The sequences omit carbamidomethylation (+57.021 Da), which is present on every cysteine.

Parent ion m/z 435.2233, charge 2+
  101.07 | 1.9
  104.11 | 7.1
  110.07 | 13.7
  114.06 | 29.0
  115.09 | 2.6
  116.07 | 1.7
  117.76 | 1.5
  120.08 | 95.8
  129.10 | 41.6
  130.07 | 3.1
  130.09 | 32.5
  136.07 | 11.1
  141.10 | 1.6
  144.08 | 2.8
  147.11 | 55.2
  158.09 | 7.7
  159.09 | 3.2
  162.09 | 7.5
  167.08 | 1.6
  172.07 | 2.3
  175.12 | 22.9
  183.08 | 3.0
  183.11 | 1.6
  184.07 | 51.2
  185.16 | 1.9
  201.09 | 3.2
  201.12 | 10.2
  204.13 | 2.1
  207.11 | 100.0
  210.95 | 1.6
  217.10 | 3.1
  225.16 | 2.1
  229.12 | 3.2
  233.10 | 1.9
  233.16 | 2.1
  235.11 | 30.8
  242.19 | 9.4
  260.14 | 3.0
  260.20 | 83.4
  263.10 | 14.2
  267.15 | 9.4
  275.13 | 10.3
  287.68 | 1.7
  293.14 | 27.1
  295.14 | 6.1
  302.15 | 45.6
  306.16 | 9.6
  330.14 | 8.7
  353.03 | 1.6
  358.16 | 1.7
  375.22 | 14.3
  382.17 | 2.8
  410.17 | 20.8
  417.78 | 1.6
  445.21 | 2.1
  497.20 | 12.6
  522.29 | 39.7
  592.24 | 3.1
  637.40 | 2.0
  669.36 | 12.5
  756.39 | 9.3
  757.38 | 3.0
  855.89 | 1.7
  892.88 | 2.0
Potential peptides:
* [+42.0106]-ASFFDIK (99%)
Mods: acetylation on the N-terminus
Formula: C42H60N8O12
Calculated mass: 868.4331 Da
Mass error: -1.2 ppm
Intensity explained: 71%
Backbone bonds with an ion: 6 of 6
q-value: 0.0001
Source protein: Replication factor C subunit 2 (NCU02687, Q7SH42)
Organism: Neurospora crassa
Observed mass: 868.432 Da
Ion assignments:
ion	m/z
b1	114.06
imm(F)	120.08
y1-H2O	129.10
y1-NH3	130.09
y1	147.11
b2-H2O	183.08
b2	201.09
int(DI-CO)	201.12
int(SF-CO)	207.11
int(SF-H2O)	217.10
int(DI)	229.12
int(SF)	235.11
y2-H2O	242.19
y2	260.20
int(FD)	263.10
int(FF-CO)	267.15
int(FF)	295.14
b3-H2O	330.14
y3	375.22
int(SFF)	382.17
int(FFD)	410.17
int(SFFD)	497.20
y4	522.29
b5-H2O	592.24
y5	669.36
y6	756.39

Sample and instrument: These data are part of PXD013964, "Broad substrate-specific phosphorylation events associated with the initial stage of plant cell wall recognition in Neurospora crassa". The sample comes from Neurospora crassa. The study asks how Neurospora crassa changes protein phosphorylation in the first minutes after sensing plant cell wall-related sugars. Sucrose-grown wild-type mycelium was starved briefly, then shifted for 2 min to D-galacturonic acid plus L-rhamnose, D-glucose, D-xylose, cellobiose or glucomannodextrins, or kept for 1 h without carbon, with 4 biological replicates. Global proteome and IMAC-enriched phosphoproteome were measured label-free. Experimental condition: strain: FGSC 2489; genotype: wild type; medium: Vogel's salts, pre-grown on 2% sucrose; treatment: glucomannodextrins; dose: 2 mM; time: 2 minute. The proteins had been digested by trypsin. Spectrometer: Q Exactive.